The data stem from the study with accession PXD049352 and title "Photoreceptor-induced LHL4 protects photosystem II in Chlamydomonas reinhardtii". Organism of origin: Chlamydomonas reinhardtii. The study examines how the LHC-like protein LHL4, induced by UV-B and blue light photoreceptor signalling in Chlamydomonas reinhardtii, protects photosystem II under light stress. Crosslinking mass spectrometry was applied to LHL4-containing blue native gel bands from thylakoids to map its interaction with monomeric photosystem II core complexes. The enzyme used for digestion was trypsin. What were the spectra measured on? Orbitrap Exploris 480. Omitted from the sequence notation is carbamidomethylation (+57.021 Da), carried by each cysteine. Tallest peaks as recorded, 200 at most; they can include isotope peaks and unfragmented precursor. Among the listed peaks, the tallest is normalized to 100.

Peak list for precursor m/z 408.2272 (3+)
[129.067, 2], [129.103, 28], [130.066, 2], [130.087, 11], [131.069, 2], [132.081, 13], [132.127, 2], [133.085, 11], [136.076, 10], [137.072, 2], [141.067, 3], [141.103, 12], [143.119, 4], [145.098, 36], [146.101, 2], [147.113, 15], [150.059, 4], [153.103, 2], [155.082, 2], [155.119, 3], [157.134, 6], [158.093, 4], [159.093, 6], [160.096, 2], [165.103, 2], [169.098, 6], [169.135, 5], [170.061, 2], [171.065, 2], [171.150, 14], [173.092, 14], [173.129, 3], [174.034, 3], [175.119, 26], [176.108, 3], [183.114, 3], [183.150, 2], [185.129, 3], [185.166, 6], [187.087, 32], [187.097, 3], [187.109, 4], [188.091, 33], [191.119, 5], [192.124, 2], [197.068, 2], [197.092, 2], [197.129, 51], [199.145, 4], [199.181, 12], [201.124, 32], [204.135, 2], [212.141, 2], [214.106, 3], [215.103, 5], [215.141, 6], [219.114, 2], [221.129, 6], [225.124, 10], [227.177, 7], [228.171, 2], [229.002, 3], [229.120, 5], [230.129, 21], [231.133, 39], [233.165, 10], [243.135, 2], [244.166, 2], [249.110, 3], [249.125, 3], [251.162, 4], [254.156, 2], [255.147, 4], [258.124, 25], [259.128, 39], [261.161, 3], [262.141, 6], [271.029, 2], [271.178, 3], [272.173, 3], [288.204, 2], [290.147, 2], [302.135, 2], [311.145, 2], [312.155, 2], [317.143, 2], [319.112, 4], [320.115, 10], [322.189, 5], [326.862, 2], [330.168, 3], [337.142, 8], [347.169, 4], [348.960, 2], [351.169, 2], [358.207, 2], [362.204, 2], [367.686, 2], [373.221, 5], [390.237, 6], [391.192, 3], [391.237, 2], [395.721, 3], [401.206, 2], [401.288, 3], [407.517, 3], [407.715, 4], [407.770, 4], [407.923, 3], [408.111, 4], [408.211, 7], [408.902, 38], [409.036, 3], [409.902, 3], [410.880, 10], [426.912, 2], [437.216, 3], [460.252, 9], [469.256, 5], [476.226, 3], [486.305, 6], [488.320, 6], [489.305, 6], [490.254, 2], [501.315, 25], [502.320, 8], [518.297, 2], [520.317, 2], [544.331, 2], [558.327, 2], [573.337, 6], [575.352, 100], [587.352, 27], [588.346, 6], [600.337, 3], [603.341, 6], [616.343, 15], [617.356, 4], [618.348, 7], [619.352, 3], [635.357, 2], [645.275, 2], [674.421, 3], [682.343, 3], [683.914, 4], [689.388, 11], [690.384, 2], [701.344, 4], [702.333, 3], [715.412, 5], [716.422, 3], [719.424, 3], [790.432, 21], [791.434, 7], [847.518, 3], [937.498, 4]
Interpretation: TALFTAEVKDK
How sure: near certain, 99%
Chemical formula: C55H91N13O18
Theoretical neutral mass: 1221.6605 Da
Source protein: Uncharacterized protein (CHLRE_02g093650v5, A8I9I9)
Observed mass: 1221.660 Da
Annotation:
129.103	y1-18
130.087	y1-17
145.098	a2
146.101	a2 iso1
147.113	y1
155.082	b2-18
173.092	b2
187.109	y3-17^2+
262.141	y2
390.237	y3
391.237	y3 iso1
395.721	y7^2+
460.252	y8-18^2+
469.256	y8^2+
489.305	y4
600.337	y5-18
618.348	y5
619.352	y5 iso1
689.388	y6
790.432	y7
791.434	y7 iso1
937.498	y8